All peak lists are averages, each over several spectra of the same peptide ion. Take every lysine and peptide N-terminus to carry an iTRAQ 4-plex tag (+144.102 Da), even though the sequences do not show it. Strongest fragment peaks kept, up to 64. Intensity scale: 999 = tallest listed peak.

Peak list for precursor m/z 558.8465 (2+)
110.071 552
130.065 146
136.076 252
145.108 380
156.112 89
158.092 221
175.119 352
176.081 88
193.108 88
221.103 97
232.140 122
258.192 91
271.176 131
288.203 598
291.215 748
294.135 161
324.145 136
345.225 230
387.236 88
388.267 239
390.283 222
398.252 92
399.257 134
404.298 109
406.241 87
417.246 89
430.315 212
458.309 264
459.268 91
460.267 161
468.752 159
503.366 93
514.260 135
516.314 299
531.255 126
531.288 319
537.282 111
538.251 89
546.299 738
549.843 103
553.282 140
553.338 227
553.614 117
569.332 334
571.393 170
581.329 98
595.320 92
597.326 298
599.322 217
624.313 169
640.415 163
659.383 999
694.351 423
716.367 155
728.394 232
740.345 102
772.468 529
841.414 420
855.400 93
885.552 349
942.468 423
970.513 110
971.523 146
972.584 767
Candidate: SLLLSVNAR
P(correct): 0.99
Molecular formula: C46[13C]3H89N14[15N]O14
Theoretical neutral mass: 1115.6784 Da
Share of listed intensity explained: 32%
Cleavages seen: 6 of 8
Residues the ladder does not order: V6-A8
Peaks accounted for:
145.108  whole tag
158.092  y1-NH3
175.119  y1
232.140  b1
345.225  b2
430.315  a3
458.309  b3
459.268  y4
546.299  y5
549.843  precursor-H2O++
571.393  b4
640.415  b5-H2O
659.383  y6
772.468  y7
885.552  y8

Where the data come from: Taxon: Plasmodium falciparum. Fragmentation type: HCD.